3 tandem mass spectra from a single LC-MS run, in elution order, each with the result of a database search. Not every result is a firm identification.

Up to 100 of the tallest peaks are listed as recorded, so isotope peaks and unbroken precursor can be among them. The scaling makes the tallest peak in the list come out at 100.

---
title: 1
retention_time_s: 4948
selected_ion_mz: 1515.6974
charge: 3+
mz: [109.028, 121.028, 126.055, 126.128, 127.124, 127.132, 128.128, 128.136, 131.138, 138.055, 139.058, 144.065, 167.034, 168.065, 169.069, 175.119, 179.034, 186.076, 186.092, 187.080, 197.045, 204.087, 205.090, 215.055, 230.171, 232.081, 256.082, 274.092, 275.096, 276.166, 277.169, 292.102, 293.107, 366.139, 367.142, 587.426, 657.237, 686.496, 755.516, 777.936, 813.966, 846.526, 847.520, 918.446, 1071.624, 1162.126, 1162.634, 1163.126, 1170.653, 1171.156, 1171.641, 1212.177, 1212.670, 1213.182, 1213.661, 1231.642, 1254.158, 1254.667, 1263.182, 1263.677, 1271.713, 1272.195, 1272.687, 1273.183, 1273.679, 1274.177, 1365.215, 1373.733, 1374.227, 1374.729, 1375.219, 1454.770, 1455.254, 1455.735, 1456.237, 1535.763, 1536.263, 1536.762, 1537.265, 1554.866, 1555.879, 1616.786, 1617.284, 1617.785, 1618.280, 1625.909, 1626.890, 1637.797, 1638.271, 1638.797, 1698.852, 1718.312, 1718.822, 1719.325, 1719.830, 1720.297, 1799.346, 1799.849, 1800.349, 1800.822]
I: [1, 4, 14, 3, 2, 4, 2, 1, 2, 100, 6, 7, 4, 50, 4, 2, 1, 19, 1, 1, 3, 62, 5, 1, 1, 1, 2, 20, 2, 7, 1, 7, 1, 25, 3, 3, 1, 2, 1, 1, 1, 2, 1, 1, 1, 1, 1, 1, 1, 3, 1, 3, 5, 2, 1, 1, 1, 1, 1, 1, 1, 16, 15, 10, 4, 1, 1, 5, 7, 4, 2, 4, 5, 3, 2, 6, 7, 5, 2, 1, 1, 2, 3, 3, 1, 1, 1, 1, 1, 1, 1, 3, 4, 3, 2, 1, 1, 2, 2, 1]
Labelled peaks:
y1 +R	175.119
y2 +T	276.166
b1 +[TMT6plex]-K[TMT6plex]	587.426
b2 +V	686.496
b3 +C[Carbamidomethyl]	846.526
ox HexNAc fragment	138.055
ox HexNAc fragment	144.065
ox HexNAc-2H2O	168.065
ox HexNAc-H2O	186.076
ox HexNAc	204.087
ox NeuAc-H2O	274.092
ox NeuAc	292.102
ox HexHexNAc	366.139
Y0++	1170.653
Y1++	1272.195
Y2++	1373.733
intact tag	230.171
tag reporter	126.128
tag reporter	127.124
tag reporter	127.132
tag reporter	128.128
tag reporter	128.136
tag reporter	131.138
ox HexNAc fragment isotope	139.058
ox HexNAc-2H2O isotope	169.069
ox HexNAc-H2O isotope	187.080
ox HexNAc isotope	205.090
ox NeuAc-H2O isotope	275.096
y2 isotope	277.169
ox NeuAc isotope	293.107
ox HexHexNAc isotope	367.142
Y0++ isotope	1171.156
Y1++ isotope	1272.687
Y1++ 2nd isotope	1273.183
Y1++ 3rd isotope	1273.679
Y2++ isotope	1374.227
Y2++ 2nd isotope	1374.729
First choice: [TMT6plex]-K[TMT6plex]VC[Carbamidomethyl]PQC[Carbamidomethyl]PLLAPLN[Glycan:HexNAc4Hex5NeuAc2]DTR
How sure: probable
Formula: C180[13C]8H312N32[15N]2O89S2 | Order not shown by the fragments: P4-D14

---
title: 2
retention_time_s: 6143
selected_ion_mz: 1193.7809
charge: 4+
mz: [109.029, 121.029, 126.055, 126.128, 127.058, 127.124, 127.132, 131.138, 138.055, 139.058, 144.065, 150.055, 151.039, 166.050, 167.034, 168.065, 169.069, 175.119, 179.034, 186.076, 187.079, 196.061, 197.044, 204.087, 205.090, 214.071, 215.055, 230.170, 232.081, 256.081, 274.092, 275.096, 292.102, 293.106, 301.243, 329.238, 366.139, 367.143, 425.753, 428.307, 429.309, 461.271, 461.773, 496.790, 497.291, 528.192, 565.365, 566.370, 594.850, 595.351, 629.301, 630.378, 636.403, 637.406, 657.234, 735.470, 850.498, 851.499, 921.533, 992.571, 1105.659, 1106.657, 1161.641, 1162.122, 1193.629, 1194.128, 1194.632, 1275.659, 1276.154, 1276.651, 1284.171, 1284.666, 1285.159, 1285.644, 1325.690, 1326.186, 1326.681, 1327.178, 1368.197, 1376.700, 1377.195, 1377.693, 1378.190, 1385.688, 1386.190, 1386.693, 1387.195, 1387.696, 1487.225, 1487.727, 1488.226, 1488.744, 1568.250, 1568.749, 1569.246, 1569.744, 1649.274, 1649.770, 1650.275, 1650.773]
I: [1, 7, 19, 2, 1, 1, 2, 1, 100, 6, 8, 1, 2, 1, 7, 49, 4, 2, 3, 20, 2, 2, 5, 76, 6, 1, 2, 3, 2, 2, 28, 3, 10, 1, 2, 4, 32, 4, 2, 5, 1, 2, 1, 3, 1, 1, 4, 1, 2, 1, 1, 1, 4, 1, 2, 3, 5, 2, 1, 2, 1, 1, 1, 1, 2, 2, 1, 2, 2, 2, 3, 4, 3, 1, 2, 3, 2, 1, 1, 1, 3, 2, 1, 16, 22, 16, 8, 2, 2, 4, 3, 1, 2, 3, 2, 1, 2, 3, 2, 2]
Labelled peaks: -
First choice: no peptide assigned

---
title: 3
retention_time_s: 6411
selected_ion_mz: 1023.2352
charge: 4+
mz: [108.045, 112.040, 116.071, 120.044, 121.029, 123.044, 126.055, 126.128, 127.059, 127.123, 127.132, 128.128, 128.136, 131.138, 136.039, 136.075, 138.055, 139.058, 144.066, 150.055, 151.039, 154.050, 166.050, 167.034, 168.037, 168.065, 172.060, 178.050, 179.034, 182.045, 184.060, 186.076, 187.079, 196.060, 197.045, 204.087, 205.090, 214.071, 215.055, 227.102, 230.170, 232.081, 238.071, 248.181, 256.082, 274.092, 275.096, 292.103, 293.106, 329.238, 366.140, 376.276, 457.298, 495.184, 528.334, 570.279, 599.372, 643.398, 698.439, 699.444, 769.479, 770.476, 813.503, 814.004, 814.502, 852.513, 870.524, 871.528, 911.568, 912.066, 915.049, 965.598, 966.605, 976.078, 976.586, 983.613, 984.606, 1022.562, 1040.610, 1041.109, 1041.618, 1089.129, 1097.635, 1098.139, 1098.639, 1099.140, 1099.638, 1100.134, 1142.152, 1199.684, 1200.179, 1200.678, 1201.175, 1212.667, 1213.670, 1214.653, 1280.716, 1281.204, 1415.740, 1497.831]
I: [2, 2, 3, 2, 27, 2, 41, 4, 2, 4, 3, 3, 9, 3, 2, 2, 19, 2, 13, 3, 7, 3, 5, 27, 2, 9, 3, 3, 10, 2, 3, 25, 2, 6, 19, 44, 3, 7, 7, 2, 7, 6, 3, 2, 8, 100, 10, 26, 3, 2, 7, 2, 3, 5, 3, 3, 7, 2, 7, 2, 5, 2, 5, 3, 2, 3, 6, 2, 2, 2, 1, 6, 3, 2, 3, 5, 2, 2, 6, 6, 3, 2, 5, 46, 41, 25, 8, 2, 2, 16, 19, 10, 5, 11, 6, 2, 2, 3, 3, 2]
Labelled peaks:
y1 +P	116.071
y5	570.279
y9	1212.667
y12 +ATI	1497.831
b1 +[TMT6plex]-V	329.238
b2 +Q	457.298
b3 +A	528.334
b4 +A	599.372
b5 +V	698.439
b6 +A	769.479
b7 +T	870.524
b8 +I	983.613
b12++	813.503
b14++ +PV	911.568
b15++ +E	976.078
b16++ +E	1040.610
y2-H2O	227.102
b7-H2O	852.513
b8-H2O	965.598
ox HexNAc fragment	138.055
ox HexNAc fragment	144.066
ox HexNAc-2H2O	168.065
ox HexNAc-H2O	186.076
ox HexNAc	204.087
ox NeuAc-H2O	274.092
ox NeuAc	292.103
ox HexHexNAc	366.140
Y0++	1098.139
Y1++	1199.684
int(PTSK[TMT6plex])	643.398
intact tag	230.170
tag reporter	126.128
tag reporter	127.123
tag reporter	127.132
tag reporter	128.128
tag reporter	128.136
tag reporter	131.138
ox HexNAc fragment isotope	139.058
ox HexNAc-H2O isotope	187.079
ox HexNAc isotope	205.090
ox NeuAc-H2O isotope	275.096
ox NeuAc isotope	293.106
b5 isotope	699.444
b6 isotope	770.476
b12++ isotope	814.004
b12++ 2nd isotope	814.502
b7 isotope	871.528
b14++ isotope	912.066
b8-H2O isotope	966.605
b15++ isotope	976.586
b16++ isotope	1041.109
b16++ 2nd isotope	1041.618
Y0++ isotope	1098.639
Y0++ 2nd isotope	1099.140
Y0++ 3rd isotope	1099.638
Y1++ isotope	1200.179
Y1++ 2nd isotope	1200.678
Y1++ 3rd isotope	1201.175
y9 isotope	1213.670
First choice: [TMT6plex]-VQAAVATIPTSK[TMT6plex]PVEEP plus O-linked sugar of composition HexNAc2Hex2NeuAc4 (+1894.646 Da), site not determined
How sure: probable

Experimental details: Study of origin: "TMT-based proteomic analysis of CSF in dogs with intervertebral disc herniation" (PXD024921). The sample originates from Canis lupus familiaris. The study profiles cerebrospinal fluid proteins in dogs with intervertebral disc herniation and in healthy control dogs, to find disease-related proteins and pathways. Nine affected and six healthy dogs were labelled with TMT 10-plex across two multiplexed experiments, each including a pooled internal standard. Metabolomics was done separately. The sample: material: cerebrospinal fluid; multiplexed groups: intervertebral disc herniation and healthy control, with pooled internal standard. Digestion protease: trypsin. The measurements were made on Q Exactive Plus.